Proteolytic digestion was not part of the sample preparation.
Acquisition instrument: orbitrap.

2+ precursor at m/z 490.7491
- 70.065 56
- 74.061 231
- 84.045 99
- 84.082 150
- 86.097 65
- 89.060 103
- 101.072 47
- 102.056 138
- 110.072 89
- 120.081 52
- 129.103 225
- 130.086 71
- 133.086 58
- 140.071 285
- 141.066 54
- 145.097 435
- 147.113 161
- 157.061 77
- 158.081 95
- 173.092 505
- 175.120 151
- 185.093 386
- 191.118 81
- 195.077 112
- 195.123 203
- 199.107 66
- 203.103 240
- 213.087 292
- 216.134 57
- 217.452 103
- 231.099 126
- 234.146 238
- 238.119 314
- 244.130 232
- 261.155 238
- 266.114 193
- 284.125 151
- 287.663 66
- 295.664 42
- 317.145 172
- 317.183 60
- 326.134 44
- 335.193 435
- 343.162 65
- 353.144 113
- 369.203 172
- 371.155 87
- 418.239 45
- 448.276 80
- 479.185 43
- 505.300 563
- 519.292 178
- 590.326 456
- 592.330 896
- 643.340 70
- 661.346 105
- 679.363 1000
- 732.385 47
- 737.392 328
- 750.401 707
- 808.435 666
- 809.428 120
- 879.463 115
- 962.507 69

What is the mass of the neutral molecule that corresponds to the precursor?
Taking the proton mass 1.00728 off the m/z and then multiplying by 2 gives 979.484 Da.

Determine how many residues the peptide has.
Number of residues: 10.

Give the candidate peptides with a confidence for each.
ETASSGLTSK (99%)

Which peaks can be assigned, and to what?
74.061 -> immonium T; 84.045 -> immonium E-18; 84.082 -> immonium K-17; 86.097 -> immonium L/I; 102.056 -> a1; 129.103 -> y1-18; 130.086 -> y1-17; 147.113 -> y1; 203.103 -> a2; 213.087 -> b2-18; 216.134 -> y2-18; 231.099 -> b2; 234.146 -> y2; 284.125 -> b3-18; 287.663 -> y6-18^2; 317.183 -> y3-18; 335.193 -> y3; 371.155 -> b4-18; 448.276 -> y4; 505.300 -> y5; 592.330 -> y6; 661.346 -> y7-18; 679.363 -> y7; 732.385 -> y8-18; 750.401 -> y8
Looks chimeric with: TAAFATKDR (2+), giving 173.092 -> b2; 175.120 -> y1; 244.130 -> b3; 418.239 -> y3; 519.292 -> y4; 590.326 -> y5; 737.392 -> y6; 808.435 -> y7